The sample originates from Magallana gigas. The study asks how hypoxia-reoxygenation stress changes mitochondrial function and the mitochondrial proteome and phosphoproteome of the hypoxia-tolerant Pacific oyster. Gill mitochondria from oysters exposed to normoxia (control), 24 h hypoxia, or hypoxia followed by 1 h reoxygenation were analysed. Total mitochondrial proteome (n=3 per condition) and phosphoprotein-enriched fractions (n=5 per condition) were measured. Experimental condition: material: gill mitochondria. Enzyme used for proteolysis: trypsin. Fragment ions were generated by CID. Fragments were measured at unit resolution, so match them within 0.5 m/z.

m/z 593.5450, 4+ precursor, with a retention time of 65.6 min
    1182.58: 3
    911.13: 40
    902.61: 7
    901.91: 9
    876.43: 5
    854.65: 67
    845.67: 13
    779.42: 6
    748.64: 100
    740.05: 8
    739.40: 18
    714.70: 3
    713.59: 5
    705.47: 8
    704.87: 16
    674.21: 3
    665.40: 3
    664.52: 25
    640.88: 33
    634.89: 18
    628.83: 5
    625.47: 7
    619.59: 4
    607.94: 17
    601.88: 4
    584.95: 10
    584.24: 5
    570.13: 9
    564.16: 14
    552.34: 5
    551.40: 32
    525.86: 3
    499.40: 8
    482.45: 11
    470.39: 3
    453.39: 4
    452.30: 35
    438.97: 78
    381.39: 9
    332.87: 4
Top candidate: FWAHEHFNLPESPDIVAFSK
Conf.: fairly confident, 90%
Not ruled out: none found
PTMs: none | Error: +3.2 ppm | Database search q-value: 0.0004
Peak identities: 748.64 b12++, 438.97 y8++, 854.65 b14++, 911.13 b15++, 452.30 y4, 551.40 y5, 664.52 y6, 739.40 b12-H2O++, 607.94 b15+++, 704.87 b11++, 845.67 b14-H2O++, 482.45 y9++, 381.39 y3, 901.91 b15-H2O++, 570.13 b14+++, 779.42 y7, 876.43 y8, 552.34 y5 isotope, 453.39 y4 isotope, 332.87 y6++, 1182.58 b9, 665.40 y6 isotope